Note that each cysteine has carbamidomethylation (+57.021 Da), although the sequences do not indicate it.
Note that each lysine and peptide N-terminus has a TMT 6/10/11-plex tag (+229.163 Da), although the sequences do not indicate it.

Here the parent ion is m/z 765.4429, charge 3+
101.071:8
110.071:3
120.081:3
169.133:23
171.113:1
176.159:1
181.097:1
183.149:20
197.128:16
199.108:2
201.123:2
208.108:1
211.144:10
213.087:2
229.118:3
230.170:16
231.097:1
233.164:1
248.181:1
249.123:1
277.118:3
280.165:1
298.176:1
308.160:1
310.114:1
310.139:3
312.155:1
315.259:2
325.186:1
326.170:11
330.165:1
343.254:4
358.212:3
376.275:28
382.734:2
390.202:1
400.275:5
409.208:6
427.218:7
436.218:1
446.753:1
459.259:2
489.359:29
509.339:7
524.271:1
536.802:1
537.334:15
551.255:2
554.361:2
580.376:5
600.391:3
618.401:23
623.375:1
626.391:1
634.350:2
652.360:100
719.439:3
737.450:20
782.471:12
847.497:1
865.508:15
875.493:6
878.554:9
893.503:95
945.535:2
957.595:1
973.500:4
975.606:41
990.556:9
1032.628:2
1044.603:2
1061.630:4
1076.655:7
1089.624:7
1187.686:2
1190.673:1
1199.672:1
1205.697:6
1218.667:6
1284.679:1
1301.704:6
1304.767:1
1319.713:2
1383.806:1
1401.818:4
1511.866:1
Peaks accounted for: {"y1 +K": 376.275, "y2 +L": 489.359, "y3 +E": 618.401, "y5 +IF": 878.554, "y6 +P": 975.606, "y7 +T": 1076.655, "y8 +E": 1205.697, "y9 +V": 1304.767, "y10 +P": 1401.818, "b1 +I": 343.254, "b2 +G": 400.275, "b3 +H": 537.334, "b4 +D": 652.360, "b6 +IQ": 893.503, "b7 +P": 990.556, "b8 +V": 1089.624, "b9 +E": 1218.667, "b10 +T": 1319.713, "y3-H2O": 600.391, "y6-H2O": 957.595, "y8-H2O": 1187.686, "y10-H2O": 1383.806, "b4-H2O": 634.350, "b6-H2O": 875.493, "b8-NH3^2": 536.802, "b10-H2O": 1301.704, "a1": 315.259, "a3": 509.339, "a6": 865.508, "a8": 1061.630, "a9": 1190.673, "int PV-CO": 169.133, "int TP-CO": 171.113, "int TP-H2O": 181.097, "int PI-CO": 183.149, "int PV": 197.128, "int TP": 199.108, "int DI-CO": 201.123, "int PI": 211.144, "int ET-H2O": 213.087, "int DI": 229.118, "int ET": 231.097, "int FE-CO": 249.123, "int FE": 277.118, "int PVE-H2O": 308.160, "int GHD": 310.114, "int VET-H2O": 312.155, "int QPV": 325.186, "int PVE": 326.170, "int VET": 330.165, "int PIF": 358.212, "int IFE": 390.202, "int PVET": 427.218, "int TPIF": 459.259, "int PVETP": 524.271, "Q immonium": 101.071, "H immonium": 110.071, "F immonium": 120.081, "intact tag": 230.170}
Top hit: IGHDIQPVETPIFELK [very high]
Monoisotopic mass: 2293.3088 Da; Error: -0.8 ppm; Bond coverage: 13 of 15; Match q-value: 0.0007; Observed mass: 2293.307 Da

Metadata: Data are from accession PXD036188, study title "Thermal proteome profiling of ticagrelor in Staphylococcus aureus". Material from Staphylococcus aureus was analysed. The peptides come from proteins digested with trypsin. The data come from Q Exactive.